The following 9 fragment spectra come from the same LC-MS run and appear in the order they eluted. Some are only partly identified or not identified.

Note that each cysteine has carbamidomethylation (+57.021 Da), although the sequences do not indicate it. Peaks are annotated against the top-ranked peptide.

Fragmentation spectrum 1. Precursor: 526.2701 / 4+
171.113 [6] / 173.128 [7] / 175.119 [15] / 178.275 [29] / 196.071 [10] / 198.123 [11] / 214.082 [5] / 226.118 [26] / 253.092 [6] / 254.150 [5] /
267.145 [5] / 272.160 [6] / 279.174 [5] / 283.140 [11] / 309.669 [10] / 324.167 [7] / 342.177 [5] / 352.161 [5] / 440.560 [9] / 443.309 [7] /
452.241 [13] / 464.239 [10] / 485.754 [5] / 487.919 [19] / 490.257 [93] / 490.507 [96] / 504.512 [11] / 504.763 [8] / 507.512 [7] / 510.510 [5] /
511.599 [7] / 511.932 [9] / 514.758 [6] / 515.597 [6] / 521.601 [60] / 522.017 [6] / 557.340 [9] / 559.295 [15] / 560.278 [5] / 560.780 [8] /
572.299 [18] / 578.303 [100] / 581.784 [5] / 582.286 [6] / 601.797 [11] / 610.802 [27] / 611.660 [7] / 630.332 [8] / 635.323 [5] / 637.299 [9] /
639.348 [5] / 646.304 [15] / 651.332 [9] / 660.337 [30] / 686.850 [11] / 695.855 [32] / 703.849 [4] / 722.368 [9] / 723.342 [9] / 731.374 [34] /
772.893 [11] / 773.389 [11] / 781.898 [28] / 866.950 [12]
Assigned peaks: 175.12 [y1 +R] | 309.67 [y5^2] | 452.24 [y7^2 +RE] | 560.28 [y9^2 +TD] | 610.80 [y10^2 +T] | 660.34 [y11^2 +V] | 440.56 [y11^3] | 695.86 [y12^2 +A] | 464.24 [y12^3] | 731.37 [y13^2 +A] | 487.92 [y13^3] | 781.90 [y14^2 +T] | 521.60 [y14^3] | 559.30 [y15^3 +L] | 866.95 [y16^2 +G] | 578.30 [y16^3] | 630.33 [y18^3 +GV] | 214.08 [b3 +GS(-18.01)S] | 601.80 [y10-H2O^2] | 651.33 [y11-H2O^2] | 686.85 [y12-H2O^2] | 722.37 [y13-H2O^2] | 772.89 [y14-H2O^2] | 773.39 [y14-NH3^2] | 196.07 [b3-H2O] | 253.09 [b4-H2O] | 352.16 [b5-H2O] | 522.02 [p-NH3^4] | 171.11 [GL internal] | 254.15 [GLT-H2O internal] | 272.16 [GLT internal]
Proposed sequence: GS(-18.01)SGVGLTAAVTTDRETGERR
Confidence: 45%
Close rivals: GSS(-18.01)GVGLTAAVTTDRETGERR - 45%
Localization is not certain.
Organism: Saccharomyces cerevisiae; Observed mass: 2101.051 Da

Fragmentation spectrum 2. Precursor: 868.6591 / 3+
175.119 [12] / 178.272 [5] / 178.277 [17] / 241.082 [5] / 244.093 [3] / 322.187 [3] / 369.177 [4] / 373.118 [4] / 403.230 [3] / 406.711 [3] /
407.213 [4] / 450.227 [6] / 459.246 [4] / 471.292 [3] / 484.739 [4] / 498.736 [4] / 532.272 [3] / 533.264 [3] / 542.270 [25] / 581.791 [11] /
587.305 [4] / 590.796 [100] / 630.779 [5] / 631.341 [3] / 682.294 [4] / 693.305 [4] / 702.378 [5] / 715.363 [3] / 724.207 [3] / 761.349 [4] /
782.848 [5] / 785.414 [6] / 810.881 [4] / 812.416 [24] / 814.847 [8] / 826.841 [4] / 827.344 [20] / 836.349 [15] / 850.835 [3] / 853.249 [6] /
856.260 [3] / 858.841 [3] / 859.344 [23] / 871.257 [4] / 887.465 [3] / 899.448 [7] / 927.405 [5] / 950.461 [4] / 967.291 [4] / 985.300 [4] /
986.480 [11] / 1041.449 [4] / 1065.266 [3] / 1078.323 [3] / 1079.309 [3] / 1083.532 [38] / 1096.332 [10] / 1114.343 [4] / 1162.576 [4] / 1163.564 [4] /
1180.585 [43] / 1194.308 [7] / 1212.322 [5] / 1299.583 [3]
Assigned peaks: 175.12 [y1 +R] | 322.19 [y2 +F] | 459.25 [y3 +H] | 587.31 [y4 +Q] | 715.36 [y5 +Q] | 812.42 [y6 +P] | 406.71 [y6^2] | 899.45 [y7 +S] | 450.23 [y7^2] | 986.48 [y8 +S] | 1083.53 [y9 +P] | 542.27 [y9^2] | 1180.59 [y10 +P] | 590.80 [y10^2] | 484.74 [y8-H2O^2] | 533.26 [y9-H2O^2] | 1162.58 [y10-H2O] | 1163.56 [y10-NH3] | 581.79 [y10-H2O^2] | 241.08 [b2-H2O] | 1212.32 [b10-H3PO4] | 244.09 [EN internal] | 369.18 [PPSS internal] | 407.21 [y6^2 iso1]
Proposed sequence: EEDDS(+79.97)DS(+79.97)ENELPPSSPQQHFR as its M+1 isotope
Confidence: 99%
Calculated mass: 2601.9534 Da; Organism: Saccharomyces cerevisiae; Observed mass: 2602.955 Da (M+1 peak)

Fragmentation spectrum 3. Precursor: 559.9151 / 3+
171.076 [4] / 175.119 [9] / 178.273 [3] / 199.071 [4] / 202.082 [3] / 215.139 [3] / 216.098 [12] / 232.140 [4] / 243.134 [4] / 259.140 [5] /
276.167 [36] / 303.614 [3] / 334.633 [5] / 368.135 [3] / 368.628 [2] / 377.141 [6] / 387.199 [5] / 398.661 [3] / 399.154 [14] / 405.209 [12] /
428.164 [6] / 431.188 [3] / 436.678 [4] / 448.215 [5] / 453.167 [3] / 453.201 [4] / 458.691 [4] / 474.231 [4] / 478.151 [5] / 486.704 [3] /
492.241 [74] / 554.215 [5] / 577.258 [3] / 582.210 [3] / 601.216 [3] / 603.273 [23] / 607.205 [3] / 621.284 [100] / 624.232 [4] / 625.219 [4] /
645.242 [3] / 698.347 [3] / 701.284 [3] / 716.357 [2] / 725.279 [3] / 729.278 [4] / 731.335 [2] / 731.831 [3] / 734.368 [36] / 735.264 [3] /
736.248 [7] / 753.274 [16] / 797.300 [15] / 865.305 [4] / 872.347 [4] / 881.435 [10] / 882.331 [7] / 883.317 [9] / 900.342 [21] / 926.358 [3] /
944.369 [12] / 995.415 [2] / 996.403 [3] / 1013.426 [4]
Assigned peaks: 175.12 [y1 +R] | 276.17 [y2 +T] | 405.21 [y3 +E] | 492.24 [y4 +S] | 621.28 [y5 +E] | 734.37 [y6 +L] | 881.44 [y7 +F] | 216.10 [b2 +TN] | 797.30 [b7] | 944.37 [b8 +F] | 259.14 [y2-NH3] | 387.20 [y3-H2O] | 474.23 [y4-H2O] | 603.27 [y5-H2O] | 716.36 [y6-H2O] | 199.07 [b2-NH3] | 926.36 [b8-H2O] | 202.08 [NS internal] | 215.14 [LE-CO internal] | 243.13 [LE internal]
Proposed sequence: TNSNLNEFLESETR with an aluminium ion in place of three protons (+23.958 Da); the site is not settled
Confidence: 90%
Organism: Saccharomyces cerevisiae; Observed mass: 1676.723 Da

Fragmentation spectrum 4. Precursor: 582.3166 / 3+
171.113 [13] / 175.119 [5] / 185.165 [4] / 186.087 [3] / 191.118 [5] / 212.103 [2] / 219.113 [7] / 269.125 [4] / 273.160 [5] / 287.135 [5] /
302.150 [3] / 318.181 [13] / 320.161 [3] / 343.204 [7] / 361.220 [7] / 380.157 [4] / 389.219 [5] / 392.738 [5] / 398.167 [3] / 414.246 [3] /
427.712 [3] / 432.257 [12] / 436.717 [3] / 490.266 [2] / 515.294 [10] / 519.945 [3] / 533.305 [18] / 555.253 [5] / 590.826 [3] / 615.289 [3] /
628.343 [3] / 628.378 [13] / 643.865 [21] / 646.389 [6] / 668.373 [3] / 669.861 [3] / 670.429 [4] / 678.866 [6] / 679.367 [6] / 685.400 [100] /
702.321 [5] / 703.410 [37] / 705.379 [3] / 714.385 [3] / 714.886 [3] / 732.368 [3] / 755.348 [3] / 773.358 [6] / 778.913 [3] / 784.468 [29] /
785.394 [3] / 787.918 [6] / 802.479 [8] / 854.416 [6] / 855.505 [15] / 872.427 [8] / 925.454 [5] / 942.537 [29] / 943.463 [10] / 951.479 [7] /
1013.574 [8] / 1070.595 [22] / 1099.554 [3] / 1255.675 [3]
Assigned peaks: -
Proposed sequence: unknown
Observed mass: 1743.928 Da

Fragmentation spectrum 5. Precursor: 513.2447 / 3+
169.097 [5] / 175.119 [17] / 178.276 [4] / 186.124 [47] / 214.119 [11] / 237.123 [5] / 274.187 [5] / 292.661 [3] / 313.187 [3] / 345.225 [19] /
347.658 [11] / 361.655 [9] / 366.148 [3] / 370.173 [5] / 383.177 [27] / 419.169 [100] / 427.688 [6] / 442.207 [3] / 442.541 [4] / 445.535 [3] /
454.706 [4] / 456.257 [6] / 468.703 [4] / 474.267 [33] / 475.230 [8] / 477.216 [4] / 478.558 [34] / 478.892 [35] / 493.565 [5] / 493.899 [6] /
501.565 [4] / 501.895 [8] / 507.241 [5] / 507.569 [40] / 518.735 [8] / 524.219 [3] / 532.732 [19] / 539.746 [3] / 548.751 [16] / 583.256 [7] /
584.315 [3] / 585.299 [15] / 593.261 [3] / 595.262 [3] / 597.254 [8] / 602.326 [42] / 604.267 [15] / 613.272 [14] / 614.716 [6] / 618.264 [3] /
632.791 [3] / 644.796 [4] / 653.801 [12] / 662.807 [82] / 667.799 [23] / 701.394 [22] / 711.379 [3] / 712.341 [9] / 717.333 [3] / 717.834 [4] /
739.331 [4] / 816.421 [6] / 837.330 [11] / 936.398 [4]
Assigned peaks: 175.12 [y1 +R] | 274.19 [y2 +V] | 345.23 [y3 +A] | 474.27 [y4 +E] | 602.33 [y5 +Q] | 701.39 [y6 +V] | 816.42 [y7 +D] | 613.27 [y10^2 +E(+37.95)LE] | 662.81 [y11^2 +V] | 442.21 [y11^3] | 712.34 [y12^2 +V] | 475.23 [y12^3] | 214.12 [b2 +NV] | 313.19 [b3 +V] | 593.26 [b5 +E(+37.95)L] | 837.33 [b7 +ED] | 936.40 [b8 +V] | 456.26 [y4-H2O] | 584.32 [y5-H2O] | 585.30 [y5-NH3] | 292.66 [y5-H2O^2] | 604.27 [y10-H2O^2] | 653.80 [y11-H2O^2] | 186.12 [a2] | 507.24 [p-H2O^3] | 507.57 [p-NH3^3] | 442.54 [y11^3 iso1]
Proposed sequence: NVVELEDVQEAVR and a calcium ion in place of two protons (+37.947 Da), position not fixed by the fragments
Confidence: 90%
Organism: Saccharomyces cerevisiae; Observed mass: 1536.712 Da

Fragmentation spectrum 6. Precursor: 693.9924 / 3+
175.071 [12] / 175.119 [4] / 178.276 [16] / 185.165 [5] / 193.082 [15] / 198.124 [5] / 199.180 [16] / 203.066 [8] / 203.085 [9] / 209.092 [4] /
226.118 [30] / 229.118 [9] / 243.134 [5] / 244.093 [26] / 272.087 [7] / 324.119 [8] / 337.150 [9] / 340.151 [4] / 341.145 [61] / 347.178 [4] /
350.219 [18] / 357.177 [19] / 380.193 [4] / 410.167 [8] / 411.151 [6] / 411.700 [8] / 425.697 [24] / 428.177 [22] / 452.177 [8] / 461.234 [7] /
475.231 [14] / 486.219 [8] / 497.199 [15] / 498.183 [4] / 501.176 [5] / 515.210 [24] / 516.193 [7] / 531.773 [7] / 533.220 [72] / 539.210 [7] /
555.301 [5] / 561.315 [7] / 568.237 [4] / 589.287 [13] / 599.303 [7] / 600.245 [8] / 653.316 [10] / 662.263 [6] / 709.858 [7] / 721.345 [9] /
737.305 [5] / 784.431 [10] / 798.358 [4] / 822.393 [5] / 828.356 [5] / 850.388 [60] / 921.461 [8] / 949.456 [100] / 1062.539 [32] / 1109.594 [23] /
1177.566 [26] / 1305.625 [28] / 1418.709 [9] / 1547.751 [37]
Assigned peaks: 193.08 [y2 +SS] | 533.22 [y5 +PQD] | 662.26 [y6 +E] | 350.22 [b3 +VIH] | 561.32 [b5 +PN] | 721.35 [b6 +C] | 850.39 [b7 +E] | 425.70 [b7^2] | 949.46 [b8 +V] | 475.23 [b8^2] | 1062.54 [b9 +L] | 531.77 [b9^2] | 1177.57 [b10 +D] | 589.29 [b10^2] | 1305.63 [b11 +Q] | 653.32 [b11^2] | 1418.71 [b12 +L] | 709.86 [b12^2] | 1547.75 [b13 +E] | 175.07 [y2-H2O] | 515.21 [y5-H2O] | 516.19 [y5-NH3] | 185.17 [a2] | 822.39 [a7] | 921.46 [a8] | 198.12 [PQ-CO internal] | 203.07 [DS internal] | 226.12 [PQ internal] | 229.12 [EV internal] | 243.13 [LE internal] | 244.09 [DQ internal] | 341.15 [PQD internal] | 357.18 [LDQ internal] | 428.18 [PQDS internal] | 486.22 [DQLE internal] | 501.18 [PNCE internal] | 600.25 [PNCEV internal]
Proposed sequence: VIHPNCEVLDQLEPQDSS
Confidence: 99%
Calculated mass: 2078.9579 Da; Precursor mass error: -1.2 ppm; Organism: Saccharomyces cerevisiae; Observed mass: 2078.955 Da

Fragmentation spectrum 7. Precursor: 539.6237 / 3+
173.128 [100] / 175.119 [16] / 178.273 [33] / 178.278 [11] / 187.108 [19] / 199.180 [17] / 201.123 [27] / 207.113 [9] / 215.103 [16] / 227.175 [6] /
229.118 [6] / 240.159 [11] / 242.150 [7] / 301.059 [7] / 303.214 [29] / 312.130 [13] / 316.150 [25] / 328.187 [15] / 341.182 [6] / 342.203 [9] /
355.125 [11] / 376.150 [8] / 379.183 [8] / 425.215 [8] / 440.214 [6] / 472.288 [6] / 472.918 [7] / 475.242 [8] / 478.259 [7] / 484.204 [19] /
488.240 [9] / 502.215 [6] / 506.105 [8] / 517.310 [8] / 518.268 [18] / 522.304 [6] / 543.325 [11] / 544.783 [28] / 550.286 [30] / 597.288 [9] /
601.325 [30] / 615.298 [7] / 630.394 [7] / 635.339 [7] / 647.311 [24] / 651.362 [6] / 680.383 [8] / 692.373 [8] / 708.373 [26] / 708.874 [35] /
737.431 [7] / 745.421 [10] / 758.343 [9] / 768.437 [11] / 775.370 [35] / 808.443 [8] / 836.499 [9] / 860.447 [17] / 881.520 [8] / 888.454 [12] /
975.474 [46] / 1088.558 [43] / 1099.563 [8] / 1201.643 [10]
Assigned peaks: 175.12 [y1 +R] | 472.29 [y4 +LSP] | 543.33 [y5 +A] | 680.38 [y6 +H] | 808.44 [y8 +GA] | 478.26 [y9^2 +F] | 1099.56 [y11 +GS] | 550.29 [y11^2] | 635.34 [y12^2 +K(+42.01)] | 708.87 [y13^2 +F] | 472.92 [y13^3] | 201.12 [b2 +LS] | 425.22 [b8-NH3^2] | 173.13 [a2]
Proposed sequence: LSFK(+42.01)GSFGAHALSPR
Confidence: 90%
Calculated mass: 1615.8471 Da; Precursor mass error: +1.4 ppm; Organism: Saccharomyces cerevisiae; Observed mass: 1615.849 Da

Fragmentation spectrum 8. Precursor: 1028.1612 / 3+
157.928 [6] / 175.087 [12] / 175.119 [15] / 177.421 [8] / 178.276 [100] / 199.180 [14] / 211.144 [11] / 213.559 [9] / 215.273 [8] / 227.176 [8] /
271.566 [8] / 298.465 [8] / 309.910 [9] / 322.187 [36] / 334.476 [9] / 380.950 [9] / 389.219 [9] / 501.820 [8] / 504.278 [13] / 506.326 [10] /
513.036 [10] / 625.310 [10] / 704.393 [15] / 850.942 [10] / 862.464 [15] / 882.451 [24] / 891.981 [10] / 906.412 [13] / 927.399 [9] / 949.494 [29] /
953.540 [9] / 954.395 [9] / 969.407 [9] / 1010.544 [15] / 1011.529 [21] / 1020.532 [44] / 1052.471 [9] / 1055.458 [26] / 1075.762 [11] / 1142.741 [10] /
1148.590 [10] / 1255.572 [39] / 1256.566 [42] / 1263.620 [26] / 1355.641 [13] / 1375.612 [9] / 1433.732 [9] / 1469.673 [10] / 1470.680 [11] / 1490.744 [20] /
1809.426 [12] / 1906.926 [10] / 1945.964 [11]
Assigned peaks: 175.12 [y1 +R] | 504.28 [y4 +SEI] | 704.39 [y6 +SL] | 862.46 [y8 +GT] | 949.49 [y9 +S] | 1020.53 [y10 +A] | 1148.59 [y11 +Q] | 1263.62 [y12 +N(+0.98)] | 1433.73 [y14 +GL] | 1490.74 [y15 +G] | 850.94 [y17^2 +PI] | 389.22 [b3 +LFQ] | 1052.47 [b10]
Proposed sequence: LFQASTM(+15.99)DAASQDPIGGLN(+0.98)QASGTSLSEIR
Confidence: 85%
Calculated mass: 3081.4561 Da; Precursor mass error: +1.8 ppm; Organism: Saccharomyces cerevisiae; Observed mass: 3081.462 Da

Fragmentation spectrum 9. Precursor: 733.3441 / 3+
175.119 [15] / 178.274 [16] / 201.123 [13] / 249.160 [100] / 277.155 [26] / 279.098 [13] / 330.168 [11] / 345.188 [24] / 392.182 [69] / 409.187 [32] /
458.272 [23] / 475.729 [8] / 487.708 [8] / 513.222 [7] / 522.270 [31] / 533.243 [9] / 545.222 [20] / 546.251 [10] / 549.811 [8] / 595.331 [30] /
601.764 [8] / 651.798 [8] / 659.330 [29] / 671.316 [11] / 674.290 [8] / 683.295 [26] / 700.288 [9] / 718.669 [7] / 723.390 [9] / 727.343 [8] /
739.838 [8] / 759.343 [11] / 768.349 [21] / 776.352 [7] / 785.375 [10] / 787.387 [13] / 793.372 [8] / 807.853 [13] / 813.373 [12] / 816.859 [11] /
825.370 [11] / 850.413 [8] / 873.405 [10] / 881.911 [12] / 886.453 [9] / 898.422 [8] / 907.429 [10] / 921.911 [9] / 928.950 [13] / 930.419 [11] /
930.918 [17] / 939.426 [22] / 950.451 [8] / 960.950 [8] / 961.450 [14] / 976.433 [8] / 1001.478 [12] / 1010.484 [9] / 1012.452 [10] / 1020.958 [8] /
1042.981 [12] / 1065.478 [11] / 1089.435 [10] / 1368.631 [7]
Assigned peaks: 175.12 [y1 +R] | 409.19 [y3 +SM(+15.99)] | 522.27 [y4 +L] | 659.33 [y5 +H] | 330.17 [y5^2] | 787.39 [y6 +Q] | 950.45 [y7 +Y] | 475.73 [y7^2] | 1089.44 [y8 +D(+23.96)] | 545.22 [y8^2] | 601.76 [y9^2 +I] | 683.30 [y10^2 +Y] | 739.84 [y11^2 +I] | 277.16 [b2 +IY] | 392.18 [b3 +D] | 1012.45 [b16^2] | 345.19 [y3-CH4SO] | 458.27 [y4-CH4SO] | 595.33 [y5-CH4SO] | 723.39 [y6-CH4SO] | 886.45 [y7-CH4SO] | 513.22 [y8-CH4SO^2] | 674.29 [y10-H2O^2] | 930.42 [b15-NH3^2] | 249.16 [a2] | 727.34 [p-H2O^3] | 201.12 [LS internal] | 279.10 [YD internal] | 930.92 [b15-NH3^2 iso1]
Proposed sequence: IYDLNTIYIDYQHLSM(+15.99)R and an aluminium ion in place of three protons (+23.958 Da), position not fixed by the fragments
Confidence: 90%
Organism: Saccharomyces cerevisiae; Observed mass: 2197.010 Da

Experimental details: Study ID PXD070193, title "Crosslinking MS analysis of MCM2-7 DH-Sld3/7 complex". Organism of origin: Saccharomyces cerevisiae. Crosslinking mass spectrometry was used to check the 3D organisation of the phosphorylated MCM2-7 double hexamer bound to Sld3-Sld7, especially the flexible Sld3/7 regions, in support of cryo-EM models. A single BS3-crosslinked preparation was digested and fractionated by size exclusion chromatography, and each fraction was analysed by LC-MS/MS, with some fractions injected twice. Recorded for this sample: run type: fraction series; material: purified MCM2-7 double hexamer-Sld3/Sld7 protein complex; treatment: BS3 crosslinking; dose: 5 mM BS3; extract: tryptic peptides, size exclusion enriched crosslinked peptides; fraction: SEC fraction 10. The sample was digested using trypsin. Source instrument: Orbitrap Fusion Lumos.